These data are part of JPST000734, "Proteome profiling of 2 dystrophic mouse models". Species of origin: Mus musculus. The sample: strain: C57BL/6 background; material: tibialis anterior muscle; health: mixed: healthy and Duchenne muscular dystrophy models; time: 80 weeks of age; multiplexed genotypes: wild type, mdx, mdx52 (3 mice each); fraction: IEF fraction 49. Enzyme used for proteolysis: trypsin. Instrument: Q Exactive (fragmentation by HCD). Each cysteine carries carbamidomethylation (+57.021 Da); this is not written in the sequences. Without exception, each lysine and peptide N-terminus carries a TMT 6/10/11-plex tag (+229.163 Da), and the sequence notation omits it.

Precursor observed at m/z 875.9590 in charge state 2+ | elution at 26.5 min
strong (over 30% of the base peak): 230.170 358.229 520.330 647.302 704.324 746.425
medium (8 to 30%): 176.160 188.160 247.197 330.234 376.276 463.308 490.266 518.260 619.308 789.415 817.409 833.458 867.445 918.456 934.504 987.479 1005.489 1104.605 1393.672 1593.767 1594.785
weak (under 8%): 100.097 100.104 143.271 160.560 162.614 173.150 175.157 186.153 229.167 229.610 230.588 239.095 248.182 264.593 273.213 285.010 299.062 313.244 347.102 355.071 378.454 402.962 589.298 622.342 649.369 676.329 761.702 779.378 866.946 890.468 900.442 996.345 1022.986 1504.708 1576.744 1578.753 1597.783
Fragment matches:
376.276 y1
463.308 y2
520.330 y3
649.369 y4
746.425 y5
833.458 y6
934.504 y7
1104.605 y9
1393.672 y11
358.229 b1
518.260 b2
647.302 b3
704.324 b4
817.409 b5
918.456 b6
1005.489 b7
900.442 b6-H2O
987.479 b7-H2O
330.234 a1
490.266 a2
619.308 a3
676.329 a4
789.415 a5
866.946 prec-H2O++
867.445 prec-NH3++
347.102 internal-CEG
230.170 intact tag
Suggested sequence: QCEGITSPEGSK
How sure: 99%
Other possibilities: n/a
Modifications: only the fixed ones
Elemental formula: C67[13C]8H125N17[15N]2O26S
Error: +3.5 ppm
Cleavages seen: 11 of 11
Source protein: Protein phosphatase methylesterase 1 (Ppme1, Q8BVQ5)
Position in protein: 237-248
Residues the ladder does not order: none